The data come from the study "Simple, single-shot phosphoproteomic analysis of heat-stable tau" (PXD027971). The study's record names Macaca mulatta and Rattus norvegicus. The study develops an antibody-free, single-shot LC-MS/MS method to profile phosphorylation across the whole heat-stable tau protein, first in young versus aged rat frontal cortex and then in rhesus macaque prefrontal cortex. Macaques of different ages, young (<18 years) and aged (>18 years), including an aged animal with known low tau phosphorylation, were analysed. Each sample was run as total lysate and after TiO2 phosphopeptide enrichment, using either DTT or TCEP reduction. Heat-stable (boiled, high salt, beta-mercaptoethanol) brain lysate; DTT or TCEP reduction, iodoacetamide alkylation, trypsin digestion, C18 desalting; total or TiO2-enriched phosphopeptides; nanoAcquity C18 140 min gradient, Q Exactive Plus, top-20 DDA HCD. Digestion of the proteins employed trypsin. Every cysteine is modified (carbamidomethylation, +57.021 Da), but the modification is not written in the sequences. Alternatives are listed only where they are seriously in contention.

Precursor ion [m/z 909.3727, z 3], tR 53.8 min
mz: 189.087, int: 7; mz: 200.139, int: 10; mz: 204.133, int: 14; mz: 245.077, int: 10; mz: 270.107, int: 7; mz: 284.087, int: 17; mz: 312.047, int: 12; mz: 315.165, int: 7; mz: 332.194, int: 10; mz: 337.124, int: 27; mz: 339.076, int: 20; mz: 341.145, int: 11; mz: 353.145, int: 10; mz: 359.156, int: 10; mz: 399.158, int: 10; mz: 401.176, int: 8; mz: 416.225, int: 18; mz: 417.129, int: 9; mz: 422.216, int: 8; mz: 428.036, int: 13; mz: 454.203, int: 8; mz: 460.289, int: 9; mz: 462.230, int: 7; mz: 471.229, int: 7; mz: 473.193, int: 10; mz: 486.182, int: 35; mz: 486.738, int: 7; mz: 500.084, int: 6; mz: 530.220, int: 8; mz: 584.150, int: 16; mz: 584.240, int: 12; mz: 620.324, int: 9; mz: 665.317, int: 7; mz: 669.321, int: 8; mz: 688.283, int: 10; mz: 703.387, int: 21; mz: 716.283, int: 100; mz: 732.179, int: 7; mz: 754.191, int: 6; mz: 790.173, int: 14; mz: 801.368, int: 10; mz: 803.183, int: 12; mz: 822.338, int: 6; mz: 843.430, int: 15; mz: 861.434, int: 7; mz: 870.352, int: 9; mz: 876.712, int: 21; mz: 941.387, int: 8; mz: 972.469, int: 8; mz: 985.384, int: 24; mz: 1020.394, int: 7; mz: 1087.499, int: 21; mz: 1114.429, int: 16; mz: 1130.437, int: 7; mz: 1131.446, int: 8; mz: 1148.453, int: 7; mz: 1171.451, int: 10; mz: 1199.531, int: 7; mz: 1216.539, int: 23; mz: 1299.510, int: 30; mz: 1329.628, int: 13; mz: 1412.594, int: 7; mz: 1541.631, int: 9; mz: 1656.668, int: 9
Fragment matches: 204.133 is y2, 332.194 is y3, 460.289 is y4, 401.176 is b3, 530.220 is b4, 716.283 is b6, 870.352 is b8, 985.384 is b9, 1114.429 is b10, 1171.451 is b11, 1299.510 is b12, 1412.594 is b13, 1541.631 is b14, 1656.668 is b15, 315.165 is y3-NH3, 843.430 is y8-H3PO4, 422.216 is y8-H3PO4^2, 972.469 is y9-H3PO4, 486.738 is y9-H3PO4^2, 1087.499 is y10-H3PO4, 584.240 is y10-H2O^2, 1216.539 is y11-H3PO4, 1329.628 is y12-H3PO4, 665.317 is y12-H3PO4^2, 1020.394 is b19-H3PO4^2, 876.712 is parent-H3PO4^3, 245.077 is int ED, 270.107 is int PGD, 341.145 is int GEPG
Rank 1: REDEGEPGDEGQLEDEGS[+79.9663]QEKQGK
Confidence: high
Elemental formula: C104H165N32O52P; Monoisotopic mass: 2725.0988 Da; Mass error: -0.9 ppm; Bonds covered: 14 of 23; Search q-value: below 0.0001; Observed mass: 2725.096 Da; Order not fixed by the main ion series: R1-D3, G5-E6, P7-G8, E16-E20, G23-K24